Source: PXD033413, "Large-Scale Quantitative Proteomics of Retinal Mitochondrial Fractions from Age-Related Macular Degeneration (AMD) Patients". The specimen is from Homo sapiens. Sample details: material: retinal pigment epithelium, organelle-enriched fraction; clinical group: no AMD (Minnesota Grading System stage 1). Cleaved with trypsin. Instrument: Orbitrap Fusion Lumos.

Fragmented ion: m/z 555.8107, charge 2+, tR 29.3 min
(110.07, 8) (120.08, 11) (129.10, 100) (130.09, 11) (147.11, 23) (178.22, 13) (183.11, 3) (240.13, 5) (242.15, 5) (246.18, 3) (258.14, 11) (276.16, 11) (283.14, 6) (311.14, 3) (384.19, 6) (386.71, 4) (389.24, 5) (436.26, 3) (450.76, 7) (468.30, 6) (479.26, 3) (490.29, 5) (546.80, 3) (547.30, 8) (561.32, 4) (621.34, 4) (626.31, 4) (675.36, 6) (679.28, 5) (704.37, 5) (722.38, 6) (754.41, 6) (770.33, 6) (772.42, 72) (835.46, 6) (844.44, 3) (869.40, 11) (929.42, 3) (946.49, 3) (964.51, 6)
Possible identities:
  (pyro)-QVKPNATLEK: 99%
Mods: cyclisation to pyroglutamate on the N-terminus | Formula: C49H83N13O16 | Monoisotopic mass: 1109.6081 Da | Protein match: Ceramide synthase 4 (CERS4, Q9HA82) | Residues: 77-86 | Residues whose order the peaks leave open: Q1-V2
Annotation:
129.10  y1-18
130.09  y1-17
147.11  y1
183.11  a2
258.14  y2-18
276.16  y2
283.14  internal PNA
384.19  internal PNAT
386.71  y7(2+)
389.24  y3
436.26  b4
450.76  y8(2+)
490.29  y4
547.30  parent-17(2+)
561.32  y5
621.34  b6
675.36  y6
704.37  b7-18
722.38  b7
754.41  y7-18
772.42  y7
835.46  b8
946.49  b9-18
964.51  b9